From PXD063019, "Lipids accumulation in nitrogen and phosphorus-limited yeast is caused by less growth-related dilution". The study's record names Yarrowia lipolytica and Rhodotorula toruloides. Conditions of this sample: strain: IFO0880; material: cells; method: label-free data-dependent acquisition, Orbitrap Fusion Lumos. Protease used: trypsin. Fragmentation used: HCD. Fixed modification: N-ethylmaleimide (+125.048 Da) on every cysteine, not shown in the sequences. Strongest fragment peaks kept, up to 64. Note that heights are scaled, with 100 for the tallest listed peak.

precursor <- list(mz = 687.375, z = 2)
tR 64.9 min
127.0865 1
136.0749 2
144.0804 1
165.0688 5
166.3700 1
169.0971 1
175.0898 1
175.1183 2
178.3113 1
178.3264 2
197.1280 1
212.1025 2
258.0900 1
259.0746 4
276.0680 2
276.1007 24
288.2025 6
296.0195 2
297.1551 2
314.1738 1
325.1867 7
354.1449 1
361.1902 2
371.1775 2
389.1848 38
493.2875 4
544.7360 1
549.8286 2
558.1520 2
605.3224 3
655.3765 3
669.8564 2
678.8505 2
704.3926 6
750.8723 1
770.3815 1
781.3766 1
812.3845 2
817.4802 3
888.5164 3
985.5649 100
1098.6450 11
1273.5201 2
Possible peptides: {"M[Oxidation]QLPAIVTTDLR": "near certain"}
Modified residues: oxidation on M1; Chemical formula: C59H104N16O19S; Monoisotopic mass: 1372.7384 Da; Intensity explained: 86%; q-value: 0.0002; Measured neutral mass: 1372.735 Da
Assigned peaks: internal PA (169.0971), y1 (175.1183), b2-CH4SO (212.1025), b2-H2O (258.0900), b2-NH3 (259.0746), b2 (276.1007), y2 (288.2025), b3-CH4SO (325.1867), a3 (361.1902), b3-H2O (371.1775), b3 (389.1848), y9++ (493.2875), y10++ (549.8286), y5 (605.3224), p-CH4SO++ (655.3765), y6 (704.3926), y7 (817.4802), y8 (888.5164), y9 (985.5649), y10 (1098.6450)